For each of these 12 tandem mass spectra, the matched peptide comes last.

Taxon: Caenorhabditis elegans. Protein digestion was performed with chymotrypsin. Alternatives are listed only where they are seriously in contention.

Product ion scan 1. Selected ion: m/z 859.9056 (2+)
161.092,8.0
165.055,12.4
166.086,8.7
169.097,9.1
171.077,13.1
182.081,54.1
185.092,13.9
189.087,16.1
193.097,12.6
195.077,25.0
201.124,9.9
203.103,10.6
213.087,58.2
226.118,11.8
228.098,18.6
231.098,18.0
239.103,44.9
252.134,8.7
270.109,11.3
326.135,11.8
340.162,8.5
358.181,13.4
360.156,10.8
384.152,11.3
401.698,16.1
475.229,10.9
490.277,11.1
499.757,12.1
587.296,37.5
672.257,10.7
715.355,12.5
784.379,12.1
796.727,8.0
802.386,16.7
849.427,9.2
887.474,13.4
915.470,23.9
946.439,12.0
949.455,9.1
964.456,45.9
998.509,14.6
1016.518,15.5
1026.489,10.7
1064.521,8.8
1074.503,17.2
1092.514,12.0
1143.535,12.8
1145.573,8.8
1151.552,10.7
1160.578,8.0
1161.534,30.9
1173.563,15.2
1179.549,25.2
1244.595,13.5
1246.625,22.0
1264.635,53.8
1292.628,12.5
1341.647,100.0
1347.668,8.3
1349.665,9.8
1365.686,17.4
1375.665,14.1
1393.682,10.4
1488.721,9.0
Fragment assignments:
y1	182.081
y2	239.103
y3	326.135
y9	1026.489
y10	1173.563
y11	1244.595
y12	1341.647
y13	1488.721
b2	231.098
b7	849.427
b8	964.456
b9	1092.514
b10	1179.549
b11	1292.628
b12	1393.682
b2-H2O	213.087
b3-H2O	360.156
b8-H2O	946.439
b9-H2O	1074.503
b10-H2O	1161.534
b12-H2O	1375.665
a2	203.103
a9	1064.521
a10	1151.552
a11	1264.635
a12	1365.686
int. TS-CO	161.092
int. PA	169.097
int. TS-H2O	171.077
int. TS	189.087
int. SI	201.124
int. PAFRN[+0.9840]	587.296
int. PAFRN[+0.9840]Q	715.355
Best candidate: ETFPAFRN[+0.9840]QSITSGY 99%
PTMs: deamidation on N8; Matched intensity: 65%; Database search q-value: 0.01; Source protein: NADH dehydrogenase [ubiquinone] iron-sulfur protein 3, mitochondrial (nuo-2, Q86NC2)

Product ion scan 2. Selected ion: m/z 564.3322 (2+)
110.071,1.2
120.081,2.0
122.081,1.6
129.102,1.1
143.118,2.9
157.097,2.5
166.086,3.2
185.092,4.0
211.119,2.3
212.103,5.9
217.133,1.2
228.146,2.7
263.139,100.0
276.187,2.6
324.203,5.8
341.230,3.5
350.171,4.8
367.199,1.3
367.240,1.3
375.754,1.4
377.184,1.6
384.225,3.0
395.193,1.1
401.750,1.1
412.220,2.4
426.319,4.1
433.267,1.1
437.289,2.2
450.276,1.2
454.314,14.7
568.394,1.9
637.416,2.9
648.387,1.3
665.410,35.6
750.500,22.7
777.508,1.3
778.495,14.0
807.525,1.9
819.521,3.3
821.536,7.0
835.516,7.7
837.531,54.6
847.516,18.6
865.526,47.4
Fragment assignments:
y1	166.086
y2	263.139
y3	350.171
b2	228.146
b3	341.230
b4	454.314
b5++	276.187
b6	665.410
b7	778.495
b8	865.526
b8++	433.267
b2-NH3	211.119
b3-NH3	324.203
b4-NH3	437.289
b6-NH3	648.387
b8-H2O	847.516
a4	426.319
a6	637.416
a7	750.500
a8	837.531
int. SP-CO	157.097
int. SP	185.092
int. PN	212.103
int. PNLS	412.220
imm(F)	120.081
Best candidate: ARLLPNLSPF 99%
PTMs: none; Matched intensity: 89%; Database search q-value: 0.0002; Source protein: Failed axon connections homolog (faxc-2, Q9NAG5); Peptide ends: one end was not made by the enzyme

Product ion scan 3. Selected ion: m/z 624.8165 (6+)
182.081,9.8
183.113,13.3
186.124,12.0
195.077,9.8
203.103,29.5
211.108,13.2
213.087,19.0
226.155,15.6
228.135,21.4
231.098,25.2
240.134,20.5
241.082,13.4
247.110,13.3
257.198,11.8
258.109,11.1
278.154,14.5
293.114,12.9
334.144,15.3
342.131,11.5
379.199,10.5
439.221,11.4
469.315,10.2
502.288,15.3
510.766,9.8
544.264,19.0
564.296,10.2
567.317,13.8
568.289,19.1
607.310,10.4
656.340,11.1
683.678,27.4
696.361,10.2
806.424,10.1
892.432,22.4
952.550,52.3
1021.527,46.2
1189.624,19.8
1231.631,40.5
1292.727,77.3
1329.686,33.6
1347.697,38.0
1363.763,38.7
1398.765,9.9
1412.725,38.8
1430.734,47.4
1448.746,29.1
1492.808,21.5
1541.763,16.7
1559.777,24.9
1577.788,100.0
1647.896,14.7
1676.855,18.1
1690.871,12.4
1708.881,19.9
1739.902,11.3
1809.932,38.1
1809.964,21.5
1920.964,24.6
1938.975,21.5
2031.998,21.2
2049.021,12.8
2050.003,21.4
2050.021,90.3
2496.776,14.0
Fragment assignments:
y1	182.081
y3	439.221
y4	567.317
y5	696.361
y7	952.550
y10	1292.727
y11	1363.763
y12	1492.808
y14	1708.881
y15	1809.932
y16	1938.975
b2	186.124
b10	1189.624
b12	1347.697
b13	1448.746
b14	1577.788
b15	1676.855
y2-H2O	293.114
y3-H2O++	211.108
y14-H2O	1690.871
y16-H2O	1920.964
y17-H2O	2049.021
y17-NH3	2050.003
b12-H2O	1329.686
b13-H2O	1430.734
b14-H2O	1559.777
int. TT	203.103
int. TE-H2O	213.087
int. PK	226.155
int. VQ	228.135
int. TE	231.098
int. KK	257.198
int. QE	258.109
y17-H2O isotope	2050.021
Best candidate: GKKKFIENEDGTTEVQETESEAPKDKKEKKEY with an M+1 precursor 99%
PTMs: none; Matched intensity: 65%; Source protein: Uncharacterized protein F10E9.4 (F10E9.4, P34398)

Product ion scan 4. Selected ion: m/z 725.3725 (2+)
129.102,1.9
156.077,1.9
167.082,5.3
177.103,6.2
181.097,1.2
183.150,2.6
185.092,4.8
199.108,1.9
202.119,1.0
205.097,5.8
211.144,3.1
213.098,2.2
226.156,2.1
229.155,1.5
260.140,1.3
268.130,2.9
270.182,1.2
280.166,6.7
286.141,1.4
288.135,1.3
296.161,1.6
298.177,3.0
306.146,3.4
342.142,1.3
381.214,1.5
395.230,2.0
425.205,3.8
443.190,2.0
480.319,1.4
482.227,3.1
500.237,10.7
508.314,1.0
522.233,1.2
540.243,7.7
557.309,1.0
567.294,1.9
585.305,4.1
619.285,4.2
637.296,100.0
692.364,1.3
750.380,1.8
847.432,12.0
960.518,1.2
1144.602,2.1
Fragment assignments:
y1	156.077
y2	213.098
y3	342.142
y4	443.190
y5	540.243
y6	637.296
y7	750.380
y8	847.432
y9	960.518
y11	1144.602
b2	205.097
b3	306.146
y5-H2O	522.233
y6-H2O	619.285
b3-H2O	288.135
b6-H2O	585.305
a2	177.103
int. PS-H2O	167.082
int. TP-H2O	181.097
int. LP-CO	183.150
int. PS	185.092
int. TP	199.108
int. LP	211.144
int. TPS-H2O	268.130
int. PSL-H2O	280.166
int. TPS	286.141
int. PPT	296.161
int. PSL	298.177
int. PSLP	395.230
int. PPTE	425.205
int. PPTEG	482.227
int. PSLPI	508.314
Best candidate: GFTPSLPIPPTEGH 99%
PTMs: none; Matched intensity: 88%; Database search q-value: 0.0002; Source protein: Probable holocytochrome-c-type synthase (cchl-1, P53703); Peptide ends: one end was not made by the enzyme

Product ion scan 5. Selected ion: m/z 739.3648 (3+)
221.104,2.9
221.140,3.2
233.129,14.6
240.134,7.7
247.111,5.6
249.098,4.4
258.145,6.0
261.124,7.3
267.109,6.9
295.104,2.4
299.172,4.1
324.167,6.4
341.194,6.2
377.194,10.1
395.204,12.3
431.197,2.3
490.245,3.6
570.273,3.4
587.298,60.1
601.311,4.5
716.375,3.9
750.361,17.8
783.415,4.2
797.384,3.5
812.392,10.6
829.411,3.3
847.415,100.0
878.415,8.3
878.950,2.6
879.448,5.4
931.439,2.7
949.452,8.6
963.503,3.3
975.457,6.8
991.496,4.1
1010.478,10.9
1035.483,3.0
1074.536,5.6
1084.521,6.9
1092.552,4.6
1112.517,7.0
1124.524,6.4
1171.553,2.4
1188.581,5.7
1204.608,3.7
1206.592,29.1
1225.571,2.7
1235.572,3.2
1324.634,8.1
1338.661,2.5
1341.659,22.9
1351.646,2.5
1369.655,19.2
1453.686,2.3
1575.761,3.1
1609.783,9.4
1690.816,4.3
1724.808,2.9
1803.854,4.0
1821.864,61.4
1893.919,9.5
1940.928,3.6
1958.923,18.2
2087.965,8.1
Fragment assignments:
y2	247.111
y4	490.245
y5	587.298
y6	750.361
y7	847.415
y8	1010.478
y9	1124.524
y10	1225.571
y11	1338.661
y12	1453.686
y13	1609.783
y14	1724.808
y15	1821.864
y16	1958.923
y17	2087.965
b2	258.145
b3	395.204
b7	878.415
b8	991.496
b9	1092.552
b10	1206.592
b11	1369.655
y5-NH3	570.273
y7-H2O	829.411
y15-H2O	1803.854
y16-H2O	1940.928
y17-H2O++	1035.483
b2-H2O	240.134
b3-H2O	377.194
b7-NH3++	431.197
b9-H2O	1074.536
b10-H2O	1188.581
b11-H2O	1351.646
a8	963.503
a11	1341.659
int. YP-CO	233.129
int. EH-H2O	249.098
int. YP	261.124
int. EH	267.109
int. PSR	341.194
int. PYPSR	601.311
Best candidate: KEHPDRDLTNYPYPSRPM 90%
PTMs: none; Matched intensity: 82%; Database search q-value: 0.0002; Source protein: ATP synthase F(0) complex subunit B1, mitochondrial (asb-1, Q20053); Peptide ends: one end was not made by the enzyme

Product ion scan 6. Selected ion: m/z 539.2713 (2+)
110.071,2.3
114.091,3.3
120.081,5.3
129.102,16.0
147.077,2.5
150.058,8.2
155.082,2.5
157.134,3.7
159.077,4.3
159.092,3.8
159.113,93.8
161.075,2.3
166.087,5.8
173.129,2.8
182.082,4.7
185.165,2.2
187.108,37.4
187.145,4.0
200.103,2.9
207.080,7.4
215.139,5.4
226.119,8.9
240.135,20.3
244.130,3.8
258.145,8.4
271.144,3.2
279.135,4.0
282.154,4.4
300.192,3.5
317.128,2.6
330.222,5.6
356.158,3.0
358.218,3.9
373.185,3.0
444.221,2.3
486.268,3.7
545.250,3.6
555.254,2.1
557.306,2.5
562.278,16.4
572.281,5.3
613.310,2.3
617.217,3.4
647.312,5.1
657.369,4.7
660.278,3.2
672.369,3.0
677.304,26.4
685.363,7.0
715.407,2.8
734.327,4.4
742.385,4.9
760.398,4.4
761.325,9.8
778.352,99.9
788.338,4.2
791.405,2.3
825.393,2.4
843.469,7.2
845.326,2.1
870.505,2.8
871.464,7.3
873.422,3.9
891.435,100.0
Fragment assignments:
y1	150.058
y2	207.080
y5	562.278
y6	677.304
y7	778.352
y8	891.435
b2	187.108
b3	300.192
b6	672.369
b8	871.464
y3-H2O	317.128
y5-NH3	545.250
y6-NH3	660.278
y7-NH3	761.325
y8-H2O	873.422
a2	159.113
a8	843.469
int. IT-CO	187.145
int. AQ	200.103
int. IT	215.139
int. TDR	373.185
int. TDRA	444.221
int. ITDR	486.268
Best candidate: SVITDRAQGM 99%
PTMs: none; Matched intensity: 71%; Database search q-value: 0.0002; Source protein: Alpha-mannosidase (aman-1, Q20829); Peptide ends: one end was not made by the enzyme

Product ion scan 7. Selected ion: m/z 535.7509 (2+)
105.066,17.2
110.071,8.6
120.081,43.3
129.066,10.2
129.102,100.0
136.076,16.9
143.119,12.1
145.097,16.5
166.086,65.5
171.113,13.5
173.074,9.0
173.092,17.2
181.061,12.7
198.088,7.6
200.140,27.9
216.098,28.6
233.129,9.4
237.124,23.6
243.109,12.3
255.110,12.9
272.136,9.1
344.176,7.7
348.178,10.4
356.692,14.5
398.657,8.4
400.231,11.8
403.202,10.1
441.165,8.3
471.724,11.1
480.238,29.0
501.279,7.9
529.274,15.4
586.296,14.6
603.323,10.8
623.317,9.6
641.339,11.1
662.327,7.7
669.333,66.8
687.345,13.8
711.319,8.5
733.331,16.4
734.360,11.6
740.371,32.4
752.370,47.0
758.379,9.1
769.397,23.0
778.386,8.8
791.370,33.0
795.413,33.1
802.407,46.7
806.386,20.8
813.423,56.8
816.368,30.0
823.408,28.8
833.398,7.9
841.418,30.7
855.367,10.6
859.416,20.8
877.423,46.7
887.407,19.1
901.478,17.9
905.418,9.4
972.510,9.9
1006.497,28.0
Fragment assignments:
y1	166.086
y2	237.124
b2	272.136
b3	400.231
b4	529.274
b5	586.296
b6	733.331
b8	905.418
b2-NH3	255.110
b6-CH4SO	669.333
b7-H2O	816.368
b8-CH4SO	841.418
b8-H2O	887.407
a4	501.279
a8	877.423
imm(F)	120.081
Best candidate: DRKEGM[+15.9949]TAF 99%
PTMs: oxidation on M6; Matched intensity: 31%; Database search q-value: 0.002; Source protein: Probable enoyl-CoA hydratase, mitochondrial (ech-6, P34559); Peptide ends: one end was not made by the enzyme

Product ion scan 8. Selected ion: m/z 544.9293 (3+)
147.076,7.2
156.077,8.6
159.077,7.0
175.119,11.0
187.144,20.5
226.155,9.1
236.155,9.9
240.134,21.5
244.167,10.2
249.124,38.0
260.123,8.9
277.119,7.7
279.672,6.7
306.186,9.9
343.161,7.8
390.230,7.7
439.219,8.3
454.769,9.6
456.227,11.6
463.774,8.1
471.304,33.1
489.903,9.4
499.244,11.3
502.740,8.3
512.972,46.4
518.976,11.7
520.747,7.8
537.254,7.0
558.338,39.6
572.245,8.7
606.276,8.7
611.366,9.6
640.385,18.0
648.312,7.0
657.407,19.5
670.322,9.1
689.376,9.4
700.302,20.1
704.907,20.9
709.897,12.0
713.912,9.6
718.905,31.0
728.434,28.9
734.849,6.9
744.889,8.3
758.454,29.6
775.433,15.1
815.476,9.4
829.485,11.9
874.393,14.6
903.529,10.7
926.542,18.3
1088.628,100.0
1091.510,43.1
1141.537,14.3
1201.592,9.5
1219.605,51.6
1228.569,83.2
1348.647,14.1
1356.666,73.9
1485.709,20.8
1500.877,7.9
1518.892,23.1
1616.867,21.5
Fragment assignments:
y1	156.077
y7++	456.227
y8++	520.747
y9	1141.537
y10	1228.569
y11	1356.666
y12	1485.709
b2	277.119
y10-NH3++	606.276
y11-NH3++	670.322
y12-NH3++	734.849
a2	249.124
Best candidate: FEKSTEGEEQRRH 99%
PTMs: none; Matched intensity: 24%; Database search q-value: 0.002; Source protein: Protein isy-1 (isy-1, Q20716); Peptide ends: one end was not made by the enzyme

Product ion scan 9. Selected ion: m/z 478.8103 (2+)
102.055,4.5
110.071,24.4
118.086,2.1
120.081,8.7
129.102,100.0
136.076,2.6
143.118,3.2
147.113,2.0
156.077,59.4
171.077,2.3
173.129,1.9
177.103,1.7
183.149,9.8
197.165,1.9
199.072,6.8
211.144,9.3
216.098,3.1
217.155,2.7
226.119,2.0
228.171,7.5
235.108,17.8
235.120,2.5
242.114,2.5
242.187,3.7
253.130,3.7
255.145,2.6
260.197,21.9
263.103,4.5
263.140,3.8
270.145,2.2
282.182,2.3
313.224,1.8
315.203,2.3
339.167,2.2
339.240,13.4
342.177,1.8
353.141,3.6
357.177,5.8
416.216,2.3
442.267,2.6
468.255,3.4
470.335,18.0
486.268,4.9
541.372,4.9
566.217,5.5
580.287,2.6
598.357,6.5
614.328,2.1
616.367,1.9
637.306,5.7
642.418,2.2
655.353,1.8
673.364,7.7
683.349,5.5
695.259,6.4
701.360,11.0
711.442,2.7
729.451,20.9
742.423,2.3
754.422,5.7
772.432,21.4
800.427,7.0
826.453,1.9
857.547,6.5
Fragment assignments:
y2	260.197
y4	470.335
y5	541.372
y6	642.418
y7	729.451
y8	857.547
b2	228.171
b3	315.203
y2-H2O	242.187
y7-H2O	711.442
b2-NH3	211.144
Best candidate: VKSTAPIKL 99%
PTMs: none; Matched intensity: 19%; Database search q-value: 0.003; Source protein: Probable electron transfer flavoprotein subunit alpha, mitochondrial (F27D4.1, Q93615); Peptide ends: one end was not made by the enzyme

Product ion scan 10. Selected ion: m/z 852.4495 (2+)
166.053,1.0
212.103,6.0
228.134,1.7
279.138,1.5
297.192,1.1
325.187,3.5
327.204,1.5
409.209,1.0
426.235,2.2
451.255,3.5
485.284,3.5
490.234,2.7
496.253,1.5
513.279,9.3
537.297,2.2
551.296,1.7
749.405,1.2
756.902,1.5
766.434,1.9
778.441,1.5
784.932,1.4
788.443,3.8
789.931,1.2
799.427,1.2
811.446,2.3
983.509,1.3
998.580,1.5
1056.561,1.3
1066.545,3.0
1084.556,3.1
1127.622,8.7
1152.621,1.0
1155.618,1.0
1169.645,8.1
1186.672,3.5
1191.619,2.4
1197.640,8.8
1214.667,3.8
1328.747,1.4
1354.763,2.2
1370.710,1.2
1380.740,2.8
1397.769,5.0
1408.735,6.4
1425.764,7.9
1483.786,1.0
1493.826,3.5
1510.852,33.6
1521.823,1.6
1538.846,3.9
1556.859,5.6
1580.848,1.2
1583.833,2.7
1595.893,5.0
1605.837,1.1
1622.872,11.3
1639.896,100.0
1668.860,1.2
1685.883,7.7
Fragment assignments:
y1	166.053
y2	279.138
y4	490.234
y10	1191.619
b4	513.279
b6	766.434
b9++	551.296
b10	1214.667
b12	1425.764
b13	1538.846
y4-CH4SO	426.235
y10-CH4SO	1127.622
y12-CH4SO	1370.710
y13-CH4SO	1483.786
b4-NH3	496.253
b6-NH3	749.405
b8-NH3	983.509
b9-NH3	1084.556
b10-NH3	1197.640
b12-NH3	1408.735
b13-NH3	1521.823
a4	485.284
a10	1186.672
a12	1397.769
a13	1510.852
Best candidate: RLNEPRYATLPNIM[+15.9949] 90%
PTMs: oxidation on M14; Matched intensity: 38%; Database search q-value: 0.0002; Source protein: Electron transfer flavoprotein subunit beta (etfb-1, Q9TXI4); Peptide ends: one end was not made by the enzyme

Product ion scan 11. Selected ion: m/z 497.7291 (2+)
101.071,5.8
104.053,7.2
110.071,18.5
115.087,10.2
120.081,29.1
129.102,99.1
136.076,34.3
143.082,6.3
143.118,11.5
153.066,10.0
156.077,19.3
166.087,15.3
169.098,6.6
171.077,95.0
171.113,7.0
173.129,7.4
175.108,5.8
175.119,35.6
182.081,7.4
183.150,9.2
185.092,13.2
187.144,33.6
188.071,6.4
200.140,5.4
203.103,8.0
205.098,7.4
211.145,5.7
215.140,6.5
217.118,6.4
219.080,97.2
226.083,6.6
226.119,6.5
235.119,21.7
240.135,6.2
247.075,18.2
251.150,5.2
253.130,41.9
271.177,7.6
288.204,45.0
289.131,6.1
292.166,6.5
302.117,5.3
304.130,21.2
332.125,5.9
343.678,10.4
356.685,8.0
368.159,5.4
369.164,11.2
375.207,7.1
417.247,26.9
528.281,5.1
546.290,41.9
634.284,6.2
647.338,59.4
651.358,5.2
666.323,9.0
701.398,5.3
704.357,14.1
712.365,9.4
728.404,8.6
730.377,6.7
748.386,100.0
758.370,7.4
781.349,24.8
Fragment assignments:
y1	175.119
y2	288.204
y3	417.247
y4	546.290
y5	647.338
y6	748.386
b2	247.075
y2-NH3	271.177
y4-H2O	528.281
y6-H2O	730.377
a2	219.080
imm(M)	104.053
Best candidate: DMTTEELR 99%
PTMs: none; Matched intensity: 37%; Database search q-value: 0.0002; Source protein: Large ribosomal subunit protein uL10 (rplp-0, Q93572); Peptide ends: one end was not made by the enzyme

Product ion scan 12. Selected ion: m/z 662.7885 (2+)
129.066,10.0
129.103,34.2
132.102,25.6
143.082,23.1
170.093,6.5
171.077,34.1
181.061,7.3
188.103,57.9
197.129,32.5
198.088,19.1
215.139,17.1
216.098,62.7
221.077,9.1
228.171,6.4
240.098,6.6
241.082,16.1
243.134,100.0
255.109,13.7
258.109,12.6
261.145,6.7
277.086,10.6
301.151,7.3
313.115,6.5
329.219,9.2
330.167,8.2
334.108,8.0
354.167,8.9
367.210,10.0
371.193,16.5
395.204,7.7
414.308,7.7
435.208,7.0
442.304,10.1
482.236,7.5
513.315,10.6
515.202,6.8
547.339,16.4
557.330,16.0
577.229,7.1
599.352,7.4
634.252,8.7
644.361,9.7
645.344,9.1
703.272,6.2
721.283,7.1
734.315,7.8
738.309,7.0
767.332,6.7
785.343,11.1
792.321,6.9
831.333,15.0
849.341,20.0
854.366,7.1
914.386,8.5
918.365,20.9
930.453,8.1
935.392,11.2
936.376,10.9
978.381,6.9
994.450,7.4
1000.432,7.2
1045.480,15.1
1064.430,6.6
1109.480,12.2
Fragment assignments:
y1	132.102
y2	261.145
y9	994.450
y10	1109.480
b2	216.098
b7	792.321
b8	849.341
b9	936.376
b10	1064.430
y2-H2O	243.134
y3-H2O	371.193
y9-CH4SO	930.453
y10-CH4SO	1045.480
b2-H2O	198.088
b3-H2O	313.115
b8-CH4SO	785.343
b8-H2O	831.333
b9-H2O	918.365
b10-CH4SO	1000.432
a2	188.103
int. QE-H2O	240.098
int. QE	258.109
int. M[+15.9949]E	277.086
int. DGK	301.151
int. M[+15.9949]EG	334.108
Best candidate: NTDGKM[+15.9949]EGSQEL 99%
PTMs: oxidation on M6; Matched intensity: 52%; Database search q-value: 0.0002; Source protein: Thioredoxin domain-containing protein (sco-1, Q17557); Peptide ends: one end was not made by the enzyme